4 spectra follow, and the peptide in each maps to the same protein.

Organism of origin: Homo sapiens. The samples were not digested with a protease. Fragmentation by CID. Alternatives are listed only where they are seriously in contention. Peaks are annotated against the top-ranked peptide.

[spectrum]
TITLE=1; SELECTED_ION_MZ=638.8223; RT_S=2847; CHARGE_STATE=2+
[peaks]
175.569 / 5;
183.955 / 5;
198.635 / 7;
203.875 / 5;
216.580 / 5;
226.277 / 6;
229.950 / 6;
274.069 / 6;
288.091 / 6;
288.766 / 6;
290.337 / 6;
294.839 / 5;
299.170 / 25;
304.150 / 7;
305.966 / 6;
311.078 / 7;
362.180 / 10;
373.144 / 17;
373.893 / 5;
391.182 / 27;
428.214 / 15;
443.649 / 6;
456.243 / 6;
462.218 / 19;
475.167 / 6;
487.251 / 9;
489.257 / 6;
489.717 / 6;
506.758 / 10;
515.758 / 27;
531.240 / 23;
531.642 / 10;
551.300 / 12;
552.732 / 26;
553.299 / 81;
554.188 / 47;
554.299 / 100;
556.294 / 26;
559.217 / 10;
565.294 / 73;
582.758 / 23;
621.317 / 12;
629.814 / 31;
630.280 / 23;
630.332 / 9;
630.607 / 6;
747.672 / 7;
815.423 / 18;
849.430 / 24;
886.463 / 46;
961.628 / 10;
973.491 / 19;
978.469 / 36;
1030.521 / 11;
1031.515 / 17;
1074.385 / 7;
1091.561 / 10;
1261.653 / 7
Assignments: 304.15 is y3 +GVE, 391.18 is y4 +S, 462.22 is y5 +A, 849.43 is y9, 978.47 is y10 +E, 1091.56 is y11 +L, 299.17 is b3 +NAL, 428.21 is b4 +E, 815.42 is b8, 886.46 is b9 +A, 973.49 is b10 +S, 487.25 is b10^2, 1030.52 is b11 +G, 515.76 is b11^2, 565.29 is b12^2 +V, 506.76 is b11-H2O^2, 556.29 is b12-H2O^2, 629.81 is parent-H2O^2
Likeliest peptide: NALESKTAASGVE [very strong]

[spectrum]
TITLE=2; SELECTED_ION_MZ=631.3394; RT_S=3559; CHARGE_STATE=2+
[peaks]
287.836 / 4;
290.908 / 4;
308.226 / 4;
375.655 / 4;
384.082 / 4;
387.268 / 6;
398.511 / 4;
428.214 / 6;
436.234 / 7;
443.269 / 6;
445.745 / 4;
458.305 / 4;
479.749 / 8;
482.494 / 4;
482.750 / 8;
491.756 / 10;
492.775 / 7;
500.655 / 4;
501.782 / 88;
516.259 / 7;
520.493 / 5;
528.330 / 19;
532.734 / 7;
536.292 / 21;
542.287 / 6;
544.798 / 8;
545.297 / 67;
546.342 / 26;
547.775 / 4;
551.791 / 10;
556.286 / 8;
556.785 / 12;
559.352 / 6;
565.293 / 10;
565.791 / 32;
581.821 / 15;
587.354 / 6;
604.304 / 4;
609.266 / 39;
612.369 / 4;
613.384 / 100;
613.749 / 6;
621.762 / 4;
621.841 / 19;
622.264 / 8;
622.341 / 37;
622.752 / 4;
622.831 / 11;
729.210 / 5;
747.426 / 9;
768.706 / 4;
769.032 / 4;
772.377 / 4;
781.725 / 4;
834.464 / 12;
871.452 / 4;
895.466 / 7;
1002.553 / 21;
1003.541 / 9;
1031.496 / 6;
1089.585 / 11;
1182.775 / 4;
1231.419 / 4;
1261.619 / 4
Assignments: 387.27 is y3 +RVI, 458.31 is y4 +A, 559.35 is y5 +T, 747.43 is y7 +ST, 834.46 is y8 +S, 1002.55 is y10 +PA, 501.78 is y10^2, 1089.59 is y11 +S, 545.30 is y11^2, 428.21 is b5, 1031.50 is b11, 516.26 is b11^2, 565.79 is b12^2 +V, 492.78 is y10-H2O^2, 536.29 is y11-H2O^2, 556.79 is b12-H2O^2, 622.34 is parent-H2O^2, 622.83 is parent-NH3^2
Likeliest peptide: TASPASSTTARVI [very strong]

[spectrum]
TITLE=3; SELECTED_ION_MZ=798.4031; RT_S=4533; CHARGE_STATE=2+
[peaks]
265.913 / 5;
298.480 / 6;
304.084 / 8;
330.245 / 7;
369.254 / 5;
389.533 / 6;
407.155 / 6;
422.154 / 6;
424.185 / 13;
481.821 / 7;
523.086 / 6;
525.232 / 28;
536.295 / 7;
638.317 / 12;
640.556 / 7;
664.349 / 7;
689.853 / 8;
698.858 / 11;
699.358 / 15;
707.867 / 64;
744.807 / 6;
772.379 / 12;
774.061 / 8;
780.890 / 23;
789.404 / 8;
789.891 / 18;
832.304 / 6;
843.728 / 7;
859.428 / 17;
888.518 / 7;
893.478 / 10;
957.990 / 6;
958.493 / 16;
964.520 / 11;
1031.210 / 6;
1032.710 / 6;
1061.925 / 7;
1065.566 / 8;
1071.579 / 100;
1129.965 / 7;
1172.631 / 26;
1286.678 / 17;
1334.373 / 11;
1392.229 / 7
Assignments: 424.19 is y3 +NQY, 525.23 is y4 +T, 638.32 is y5 +I, 893.48 is y7 +RV, 964.52 is y8 +A, 1065.57 is y9 +T, 859.43 is b9, 958.49 is b10 +V, 1071.58 is b11 +I, 536.30 is b11^2, 1172.63 is b12 +T, 1286.68 is b13 +N, 707.87 is b14^2 +Q, 407.16 is y3-NH3, 698.86 is b14-H2O^2, 699.36 is b14-NH3^2, 789.40 is parent-H2O^2, 789.89 is parent-NH3^2
Likeliest peptide: SPASSTTARVITNQY [very strong]

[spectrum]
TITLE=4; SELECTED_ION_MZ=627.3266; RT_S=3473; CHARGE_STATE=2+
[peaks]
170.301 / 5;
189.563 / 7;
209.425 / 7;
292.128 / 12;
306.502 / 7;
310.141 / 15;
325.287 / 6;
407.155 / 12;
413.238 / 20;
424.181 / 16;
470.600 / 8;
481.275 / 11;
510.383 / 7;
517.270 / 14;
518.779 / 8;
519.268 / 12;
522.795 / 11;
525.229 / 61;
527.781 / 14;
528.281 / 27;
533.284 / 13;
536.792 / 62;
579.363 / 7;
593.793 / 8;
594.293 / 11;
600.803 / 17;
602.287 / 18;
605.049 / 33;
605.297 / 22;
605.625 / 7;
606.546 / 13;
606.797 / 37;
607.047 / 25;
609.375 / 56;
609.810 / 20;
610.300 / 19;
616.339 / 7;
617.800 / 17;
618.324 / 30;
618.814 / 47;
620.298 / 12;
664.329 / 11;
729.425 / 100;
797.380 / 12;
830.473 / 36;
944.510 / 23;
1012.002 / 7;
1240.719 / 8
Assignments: 310.14 is y2 +QY, 424.18 is y3 +N, 525.23 is y4 +T, 533.28 is y9^2, 517.27 is b5, 616.34 is b6 +V, 729.43 is b7 +I, 830.47 is b8 +T, 944.51 is b9 +N, 536.79 is b10^2 +Q, 292.13 is y2-H2O, 407.16 is y3-NH3, 620.30 is y5-H2O, 527.78 is b10-H2O^2, 528.28 is b10-NH3^2, 618.32 is parent-H2O^2, 618.81 is parent-NH3^2
Likeliest peptide: STTARVITNQY [very strong]

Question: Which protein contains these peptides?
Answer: PDZ and LIM domain protein 1 (PDLIM1, O00151).

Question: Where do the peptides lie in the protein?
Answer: TASPASSTTARVI (128-140), SPASSTTARVITNQY (130-144), STTARVITNQY (134-144), NALESKTAASGVE (161-173).

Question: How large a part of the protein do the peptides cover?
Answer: 30/329 residues (9%).